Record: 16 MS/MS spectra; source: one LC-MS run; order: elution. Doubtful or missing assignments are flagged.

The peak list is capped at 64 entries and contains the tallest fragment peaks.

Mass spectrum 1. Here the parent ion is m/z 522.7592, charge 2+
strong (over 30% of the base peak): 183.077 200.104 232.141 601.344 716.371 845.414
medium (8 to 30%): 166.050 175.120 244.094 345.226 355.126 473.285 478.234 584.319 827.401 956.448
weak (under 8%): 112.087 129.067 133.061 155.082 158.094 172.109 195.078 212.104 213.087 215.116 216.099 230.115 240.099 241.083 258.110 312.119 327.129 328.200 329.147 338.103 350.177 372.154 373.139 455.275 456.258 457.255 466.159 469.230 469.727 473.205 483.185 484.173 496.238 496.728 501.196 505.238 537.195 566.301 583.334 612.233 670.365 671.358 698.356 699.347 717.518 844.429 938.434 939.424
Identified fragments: y7 845.414, b2 200.104, y5 601.344, y6 716.371, b2-NH3 183.077, y2 232.141, y4 473.285, y3 345.226, y8-NH3 956.448, y8-H2O++ 478.234, y7-H2O 827.401, internal-QEN(+0.98)-H2O 355.126, y5-NH3 584.319, internal-N(+0.98)Q 244.094, y1 175.120, a2 172.109, y6-NH3 699.347, b3-NH3 312.119, b3 329.147, internal-N(+0.98)QQ 372.154, y4-NH3 456.258, internal-QE 258.110, internal-QEN(+0.98) 373.139, y2-NH3 215.116, internal-QEN(+0.98)Q 501.196, internal-QE-H2O 240.099, y1-NH3 158.094, y4-H2O 455.275, imm(R-NH3) 112.087, internal-QE-CO 230.115, internal-N(+0.98)Q-CO 216.099, y6-NH3++ 350.177, y3-NH3 328.200
Putative peptide: AQEN(+0.98)QQIGR (very high)

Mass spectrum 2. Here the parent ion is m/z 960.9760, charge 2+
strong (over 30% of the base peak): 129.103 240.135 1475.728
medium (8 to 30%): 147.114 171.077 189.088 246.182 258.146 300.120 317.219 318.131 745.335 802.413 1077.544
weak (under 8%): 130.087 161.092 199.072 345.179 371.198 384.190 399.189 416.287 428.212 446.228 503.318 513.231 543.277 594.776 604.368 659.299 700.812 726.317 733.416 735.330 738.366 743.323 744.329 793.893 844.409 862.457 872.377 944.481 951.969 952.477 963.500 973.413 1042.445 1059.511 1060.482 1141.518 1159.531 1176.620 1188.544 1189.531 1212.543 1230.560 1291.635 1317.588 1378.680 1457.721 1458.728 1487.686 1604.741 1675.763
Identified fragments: y1-H2O 129.103, y14 1475.728, internal-EK-H2O 240.135, b3-H2O 300.120, y3 317.219, y1 147.114, b2-H2O 171.077, internal-EK 258.146, y15++ 802.413, b2 189.088, y10 1077.544, b3 318.131, y2 246.182, b7 745.335, y11 1176.620, y1-NH3 130.087, y6 604.368, b8 844.409, b4 446.228, b14-H2O++ 744.329, y13 1378.680, precursor-NH3++ 952.477, y5 503.318, y14++ 738.366, y7 733.416, y14-H2O isotope 1458.728, internal-SEK 345.179, y14-H2O 1457.721, a2 161.092, internal-PSDV 399.189, b12++ 659.299, y4 416.287, internal-PSDVN 513.231, y8 862.457, y15-NH3++ 793.893, precursor-H2O++ 951.969, y12 1291.635, b16 1675.763, b5 543.277, y9 963.500, b10 1059.511, b11 1188.544, b15 1604.741, b12 1317.588, b11++ 594.776, b4-H2O 428.212, b13-H2O++ 700.812
Putative peptide: TSEKPSDVNTEETSVAVK (very high)

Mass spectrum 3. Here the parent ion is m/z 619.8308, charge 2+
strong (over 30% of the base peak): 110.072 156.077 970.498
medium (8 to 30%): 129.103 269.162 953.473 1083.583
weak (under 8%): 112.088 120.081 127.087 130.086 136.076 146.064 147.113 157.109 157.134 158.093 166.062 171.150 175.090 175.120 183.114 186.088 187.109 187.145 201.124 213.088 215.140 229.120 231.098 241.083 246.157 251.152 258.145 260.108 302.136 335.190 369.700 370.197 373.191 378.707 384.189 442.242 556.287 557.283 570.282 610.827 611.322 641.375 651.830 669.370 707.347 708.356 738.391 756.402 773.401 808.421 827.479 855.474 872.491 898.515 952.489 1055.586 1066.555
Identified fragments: b9 970.498, y1 156.077, imm(H) 110.072, y2 269.162, b10 1083.583, b9-NH3 953.473, b6 669.370, b7 756.402, a8 827.479, b5 556.287, y2-H2O 251.152, y3 384.189, b8 855.474, b7-H2O++ 369.700, b7-H2O 738.391, precursor-NH3++ 611.322, internal-IS 201.124, a6 641.375, internal-SVD 302.136, a10 1055.586, b4 442.242, precursor-H2O++ 610.827, b7++ 378.707, internal-VE 229.120, b9-H2O 952.489, internal-SV 187.109, imm(R-NH3) 112.088, b10-NH3 1066.555, internal-IS-H2O 183.114, b6++ 335.190
Putative peptide: RGVENISVDIH (very high)

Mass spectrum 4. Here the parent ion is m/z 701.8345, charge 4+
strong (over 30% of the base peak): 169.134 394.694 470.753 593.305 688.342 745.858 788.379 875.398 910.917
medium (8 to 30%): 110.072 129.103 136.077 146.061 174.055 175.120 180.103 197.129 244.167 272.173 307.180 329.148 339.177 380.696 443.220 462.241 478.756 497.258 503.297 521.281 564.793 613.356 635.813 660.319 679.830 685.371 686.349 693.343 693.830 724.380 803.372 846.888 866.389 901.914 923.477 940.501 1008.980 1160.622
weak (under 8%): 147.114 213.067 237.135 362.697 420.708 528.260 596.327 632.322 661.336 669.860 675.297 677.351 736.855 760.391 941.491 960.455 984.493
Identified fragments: y17++ 910.917, b6 788.379, y11++ 593.305, y12++ 688.342, y16++ 875.398, b6++ 394.694, y8++ 470.753, y13++ 745.858, y10++ 564.793, y12-NH3++ 679.830, y17-H2O++ 901.914, y8-NH3 923.477, b7++ 443.220, y15++ 846.888, y1 175.120, b5 660.319, y2 272.173, imm(Y) 136.077, y16-H2O++ 866.389, y14++ 803.372, b2-CH4SO 197.129, b4 497.258, imm(H) 110.072, y8 940.501, y5 613.356, b6-CH4SO 724.380, y9++ 521.281, y8-NH3++ 462.241, y5++ 307.180, y19++ 1008.980, y18++ 960.455, y5-NH3 596.327, b8 984.493, y13-H2O++ 736.855, internal-VHYQ 528.260, y6-H2O++ 362.697, internal-VH 237.135, a5 632.322
Putative peptide: LM(+15.99)VHYQPVAGSDDW(+3.99)GSTPTEQGRPR (high)

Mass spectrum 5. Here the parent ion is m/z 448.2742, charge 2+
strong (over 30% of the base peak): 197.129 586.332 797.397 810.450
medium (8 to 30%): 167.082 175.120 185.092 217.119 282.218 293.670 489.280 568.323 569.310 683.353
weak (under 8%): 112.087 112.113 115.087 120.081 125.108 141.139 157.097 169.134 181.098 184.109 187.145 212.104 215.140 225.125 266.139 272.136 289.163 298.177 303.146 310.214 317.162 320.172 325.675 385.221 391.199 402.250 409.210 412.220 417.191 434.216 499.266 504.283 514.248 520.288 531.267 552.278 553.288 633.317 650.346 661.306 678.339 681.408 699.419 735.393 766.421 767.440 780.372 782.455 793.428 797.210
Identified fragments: y5 586.332, b2 197.129, a3 282.218, y5++ 293.670, y4 489.280, y5-NH3 569.310, y1 175.120, y5-H2O 568.323, internal-PS-H2O 167.082, internal-PS 185.092, y7 782.455, y2-NH3 272.136, y6 699.419, y3 402.250, b3 310.214, a2 169.134, imm(R-NH3) 112.087, y2 289.163, y3-NH3 385.221, y6-H2O 681.408, internal-LPS 298.177, internal-PS-CO 157.097, internal-PSIN 412.220
Putative peptide: IT(-18.01)LPSINR (high)

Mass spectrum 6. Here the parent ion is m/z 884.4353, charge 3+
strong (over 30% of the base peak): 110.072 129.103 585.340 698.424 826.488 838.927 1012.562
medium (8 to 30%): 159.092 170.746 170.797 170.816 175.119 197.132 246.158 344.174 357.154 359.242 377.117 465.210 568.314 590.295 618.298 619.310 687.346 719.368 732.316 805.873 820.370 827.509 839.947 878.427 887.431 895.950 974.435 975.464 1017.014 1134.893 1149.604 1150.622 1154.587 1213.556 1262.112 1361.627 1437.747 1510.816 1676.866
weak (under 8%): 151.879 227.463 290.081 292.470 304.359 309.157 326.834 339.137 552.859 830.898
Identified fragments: y5 585.340, y8 1012.562, y7 826.488, y15++ 838.927, y6 698.424, imm(H) 110.072, precursor-NH3+++ 878.427, y1 175.119, b8 974.435, imm(W) 159.092, y18++ 1017.014, y12 1437.747, y16++ 895.950, y15 1676.866, y16-NH3++ 887.431, internal-SEC(+57.02) 377.117, y9 1149.604, y2 246.158, y3 359.242, internal-NQN 357.154, a5 590.295, b11 1213.556, y12++ 719.368, y5-NH3 568.314, b5 618.298, internal-EC(+57.02) 290.081
Putative peptide: KSEC(+57.02)INQNPAASSNHWQIPELAR with an M+1 precursor (very high)

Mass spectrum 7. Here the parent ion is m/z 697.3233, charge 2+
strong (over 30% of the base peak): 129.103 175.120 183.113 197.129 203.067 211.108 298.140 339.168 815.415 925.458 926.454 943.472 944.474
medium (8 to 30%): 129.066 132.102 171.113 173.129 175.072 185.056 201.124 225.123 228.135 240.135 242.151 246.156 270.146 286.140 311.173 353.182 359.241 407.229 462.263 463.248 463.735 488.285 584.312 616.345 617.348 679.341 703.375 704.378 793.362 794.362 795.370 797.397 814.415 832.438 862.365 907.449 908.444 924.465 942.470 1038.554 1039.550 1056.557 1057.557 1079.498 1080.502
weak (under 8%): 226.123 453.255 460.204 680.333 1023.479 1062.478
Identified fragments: b2 203.067, b3-H2O 298.140, a2 175.072, y4 462.263, y2-H2O 201.124, y7 793.362, b2-H2O 185.056, y1 132.102
Putative peptide: DSLGDIDSEKDSL (moderate)

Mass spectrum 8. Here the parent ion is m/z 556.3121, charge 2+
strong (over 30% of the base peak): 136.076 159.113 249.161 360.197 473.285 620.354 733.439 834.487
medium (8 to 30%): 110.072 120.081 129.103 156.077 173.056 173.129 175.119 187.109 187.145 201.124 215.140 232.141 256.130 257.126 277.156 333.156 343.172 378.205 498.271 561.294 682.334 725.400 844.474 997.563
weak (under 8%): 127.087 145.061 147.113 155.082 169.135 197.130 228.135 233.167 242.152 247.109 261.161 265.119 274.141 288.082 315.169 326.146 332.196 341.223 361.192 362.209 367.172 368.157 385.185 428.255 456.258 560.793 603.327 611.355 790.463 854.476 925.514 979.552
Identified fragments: a2 159.113, imm(H) 110.072, b2 187.109, y1 156.077, y2 257.126, b3-H2O 256.130, y4 498.271, y6 725.400, b3 274.141, y8 925.514, y3-NH3 368.157, y3 385.185, y3-H2O 367.172, y5 611.355
Putative peptide: SVSLNLLQTH (very high)

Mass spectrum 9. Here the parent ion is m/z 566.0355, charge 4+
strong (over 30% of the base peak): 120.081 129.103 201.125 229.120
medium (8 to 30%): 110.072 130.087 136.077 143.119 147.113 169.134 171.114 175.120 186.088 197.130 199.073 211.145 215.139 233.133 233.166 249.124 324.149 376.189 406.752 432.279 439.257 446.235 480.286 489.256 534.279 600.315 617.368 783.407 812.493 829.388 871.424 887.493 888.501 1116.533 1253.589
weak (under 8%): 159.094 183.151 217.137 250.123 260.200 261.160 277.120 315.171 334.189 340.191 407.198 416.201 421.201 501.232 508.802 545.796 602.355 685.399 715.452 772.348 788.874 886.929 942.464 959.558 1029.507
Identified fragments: imm(F) 120.081, b2 229.120, a2 201.125, y1 175.120, y9 829.388, imm(H) 110.072, y6 600.315, y4 446.235, y12 1116.533, y13 1253.589, b3 376.189, y17++ 886.929, internal-PVH 334.189, imm(W) 159.094, y8 772.348, y15++ 788.874, b6 685.399, y11 1029.507, y10 942.464
Putative peptide: VEFLPVHWHSSLGGDAT(-18.01)GVDR (moderate)

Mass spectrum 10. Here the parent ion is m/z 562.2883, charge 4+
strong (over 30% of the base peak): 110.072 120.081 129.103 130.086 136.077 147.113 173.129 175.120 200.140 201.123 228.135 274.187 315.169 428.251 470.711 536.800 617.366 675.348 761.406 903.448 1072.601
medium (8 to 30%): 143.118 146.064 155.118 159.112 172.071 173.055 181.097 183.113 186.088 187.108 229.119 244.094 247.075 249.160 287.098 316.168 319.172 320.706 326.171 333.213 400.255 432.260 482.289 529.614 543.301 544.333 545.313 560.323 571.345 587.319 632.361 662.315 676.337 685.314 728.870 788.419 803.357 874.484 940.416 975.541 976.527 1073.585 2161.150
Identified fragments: a2 173.129, y1-H2O 129.103, b3 315.169, y9++ 536.800, y1 147.113, y9 1072.601, b2 201.123, b4 428.251, y6 761.406, y1-NH3 130.086, y7 874.484, y8 975.541, y5 632.361, y10++ 587.319, a4 400.255, y13-NH3++ 728.870, b2-H2O 183.113
Putative peptide: SLNIVMDQGDTPTLEEDLKK (very high)

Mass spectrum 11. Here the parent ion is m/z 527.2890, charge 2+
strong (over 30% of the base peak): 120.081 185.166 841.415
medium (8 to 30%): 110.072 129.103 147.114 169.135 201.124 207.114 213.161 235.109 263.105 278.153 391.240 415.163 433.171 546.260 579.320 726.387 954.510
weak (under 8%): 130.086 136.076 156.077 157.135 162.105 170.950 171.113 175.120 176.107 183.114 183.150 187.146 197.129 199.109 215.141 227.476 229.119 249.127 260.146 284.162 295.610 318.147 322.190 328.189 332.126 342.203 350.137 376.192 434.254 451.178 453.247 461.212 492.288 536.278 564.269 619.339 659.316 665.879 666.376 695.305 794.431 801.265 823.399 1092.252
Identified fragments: a2 185.166, y7 841.415, imm(F) 120.081, y2 278.153, b2 213.161, y6 726.387, y1-H2O 129.103, y1 147.114, internal-DF-CO 235.109, internal-DF 263.105, y5 579.320, y8 954.510, internal-TV 201.124, y1-NH3 130.086, internal-ID 229.119, b3 328.189, internal-TV-H2O 183.114, y7-H2O 823.399, internal-FT 249.127, y2-H2O 260.146
Putative peptide: VIDFTVTMK (very high)

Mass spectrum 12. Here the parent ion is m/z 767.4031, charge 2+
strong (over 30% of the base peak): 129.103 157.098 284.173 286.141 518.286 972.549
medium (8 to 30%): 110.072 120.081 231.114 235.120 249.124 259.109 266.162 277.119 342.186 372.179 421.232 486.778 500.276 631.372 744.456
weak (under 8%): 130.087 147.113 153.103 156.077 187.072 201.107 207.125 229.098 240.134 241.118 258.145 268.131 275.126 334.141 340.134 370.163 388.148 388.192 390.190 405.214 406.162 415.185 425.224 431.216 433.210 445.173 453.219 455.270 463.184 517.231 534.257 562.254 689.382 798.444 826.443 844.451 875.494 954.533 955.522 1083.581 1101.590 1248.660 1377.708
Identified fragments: y4 518.286, y8 972.549, b2 157.098, a2 129.103, y2 284.173, b3 286.141, internal-EF 277.119, internal-EF-CO 249.124, internal-PHH 372.179, internal-PH 235.120, imm(F) 120.081, internal-PML 342.186, y8++ 486.778, y4-H2O 500.276, internal-EF-H2O 259.109, y3 421.232, y2-H2O 266.162, y5 631.372, y6 744.456, imm(H) 110.072, a4 405.214, y9 1101.590, b4 433.210, y7 875.494, y10 1248.660, internal-PMLIPH 689.382, internal-PMLI 455.270, y9-H2O 1083.581, a5 534.257, y1 147.113, internal-HH 275.126, internal-EFE 406.162, internal-PH-CO 207.125, b5 562.254, y11 1377.708, b3-H2O 268.131, a3 258.145, y1-NH3 130.087, y8-NH3 955.522
Putative peptide: GVEFEPMLIPHHK (very high)

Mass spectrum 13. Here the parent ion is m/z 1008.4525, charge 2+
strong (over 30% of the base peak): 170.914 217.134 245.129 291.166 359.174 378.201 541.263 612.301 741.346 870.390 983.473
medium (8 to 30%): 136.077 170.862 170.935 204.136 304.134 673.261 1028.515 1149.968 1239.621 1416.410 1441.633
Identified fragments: a2 217.134, b2 245.129, y4 378.201, y9 983.473, y3 291.166, y5 541.263, b3 359.174, y8 870.390, y7 741.346, y6 612.301, y13 1441.633, y2 204.136, imm(Y) 136.077
Putative peptide: PFNSEDSQQLEEAYSSGK (very high)

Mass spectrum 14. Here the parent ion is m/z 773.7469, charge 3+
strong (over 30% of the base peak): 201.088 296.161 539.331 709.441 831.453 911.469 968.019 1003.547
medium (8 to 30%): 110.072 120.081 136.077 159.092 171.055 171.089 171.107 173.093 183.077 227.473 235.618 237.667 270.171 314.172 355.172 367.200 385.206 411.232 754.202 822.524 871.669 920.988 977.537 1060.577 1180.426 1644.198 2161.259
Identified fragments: y16++ 911.469, y17++ 968.019, y18++ 1003.547, b2 201.088, y5 539.331, y15++ 831.453, y7 709.441, b3-H2O 296.161, b4-H2O 367.200, b3 314.172, a2 173.093, b2-H2O 183.077, y8 822.524, y5++ 270.171, internal-T(-18.01)DR 355.172, b4 385.206
Putative peptide: EALALC(+57.02)T(-18.01)DRDLQEIGIPLGPR (very low); else EALALC(+57.02)TD(-18.01)RDLQEIGIPLGPR (very low); else EALALC(+57.02)TDRD(-18.01)LQEIGIPLGPR (very low); else EALALC(+57.02)TDRDLQE(-18.01)IGIPLGPR (very low)

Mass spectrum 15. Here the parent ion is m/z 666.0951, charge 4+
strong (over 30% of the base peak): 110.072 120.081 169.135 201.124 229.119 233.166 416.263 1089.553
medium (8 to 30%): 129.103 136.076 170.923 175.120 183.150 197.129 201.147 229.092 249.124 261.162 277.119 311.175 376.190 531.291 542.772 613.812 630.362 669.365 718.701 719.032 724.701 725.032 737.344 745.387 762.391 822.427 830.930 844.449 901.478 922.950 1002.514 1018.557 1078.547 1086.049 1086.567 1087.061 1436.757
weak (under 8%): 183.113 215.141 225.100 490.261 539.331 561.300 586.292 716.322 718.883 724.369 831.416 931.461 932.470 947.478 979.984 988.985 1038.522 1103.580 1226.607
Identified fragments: b2 229.119, a2 201.124, imm(F) 120.081, imm(H) 110.072, y10 1089.553, y3 416.263, internal-FL-CO 233.166, internal-PV-CO 169.135, y8 901.478, y6 745.387, y19+++ 725.032, y5 630.362, y9 1002.514, b3 376.190, y19++ 1087.061, internal-PVN 311.175, internal-EF-CO 249.124, y11++ 613.812, internal-PV 197.129, y1 175.120, y13 1436.757, y15++ 830.930, y4 531.291, internal-EF 277.119, internal-PVNW(+15.99)HS 737.344, y15-NH3++ 822.427, y14++ 762.391, internal-FL 261.162, y19-NH3++ 1078.547, y7 844.449, y16-H2O++ 922.950, y17++ 988.985, y13++ 718.883, y11 1226.607, internal-HS 225.100, y17-H2O++ 979.984, y18++ 1038.522
Putative peptide: VEFLPVNW(+15.99)HSPLHSTGVDVDLQR (moderate)

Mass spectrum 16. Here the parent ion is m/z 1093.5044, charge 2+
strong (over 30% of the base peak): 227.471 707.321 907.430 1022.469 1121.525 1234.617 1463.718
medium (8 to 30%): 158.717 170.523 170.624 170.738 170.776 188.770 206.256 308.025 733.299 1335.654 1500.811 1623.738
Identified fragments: y10 1121.525, y6 707.321, y8 907.430, y9 1022.469, y13 1463.718, y11 1234.617, y14 1623.738, y12 1335.654
Putative peptide: NSPTYC(+57.02)QTIVDTVASEMNR (high)

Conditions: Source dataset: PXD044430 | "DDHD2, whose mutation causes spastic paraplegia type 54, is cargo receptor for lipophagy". Taxon: Homo sapiens. 293T cells transfected with FLAG-DDHD2, treated 24 h with oleic acid, lysed in NP-40; anti-FLAG immunoprecipitation, FLAG peptide elution; LC-MS/MS on Orbitrap Fusion Lumos. Sample details: strain: 293T; material: cell lysate; genotype: FLAG-DDHD2 overexpression; treatment: oleic acid; extract: anti-FLAG immunoprecipitation. Peptides were produced with trypsin as the protease. Acquisition details: instrument Orbitrap Fusion Lumos, fragmentation HCD.